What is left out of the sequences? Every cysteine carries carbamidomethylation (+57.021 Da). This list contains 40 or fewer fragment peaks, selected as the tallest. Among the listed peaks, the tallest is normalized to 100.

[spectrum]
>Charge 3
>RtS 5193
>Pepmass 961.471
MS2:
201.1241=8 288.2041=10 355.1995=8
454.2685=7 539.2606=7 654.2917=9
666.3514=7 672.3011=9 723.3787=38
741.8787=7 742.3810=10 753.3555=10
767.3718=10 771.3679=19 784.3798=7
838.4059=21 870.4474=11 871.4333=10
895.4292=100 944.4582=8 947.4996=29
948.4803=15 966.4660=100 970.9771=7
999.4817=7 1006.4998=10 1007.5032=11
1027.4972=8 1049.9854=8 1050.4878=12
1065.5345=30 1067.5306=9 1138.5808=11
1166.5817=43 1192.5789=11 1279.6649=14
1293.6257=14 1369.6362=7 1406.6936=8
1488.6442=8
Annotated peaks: 947.50 is y8 | 1192.58 is y11 | 1293.63 is y12 | 1138.58 is y21(2+) | 944.46 is y17-H2O(2+)
Putative peptide: AAM(ox)M(ox)GITGLVTHNFLTGGMPAFEQISR 0.60

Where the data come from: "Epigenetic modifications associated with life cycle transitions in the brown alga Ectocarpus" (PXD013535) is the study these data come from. Organism of origin: Ectocarpus siliculosus. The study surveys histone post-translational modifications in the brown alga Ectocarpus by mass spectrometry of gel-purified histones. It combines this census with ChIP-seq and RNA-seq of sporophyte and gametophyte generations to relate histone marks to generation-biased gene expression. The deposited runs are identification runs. The sample: strain: Ec32; material: histones from isolated nuclei; extract: acid-extracted histones, SDS-PAGE gel band, protease digest. The protease here was trypsin. Fragmentation was carried out by HCD, with Q Exactive HF-X as the instrument.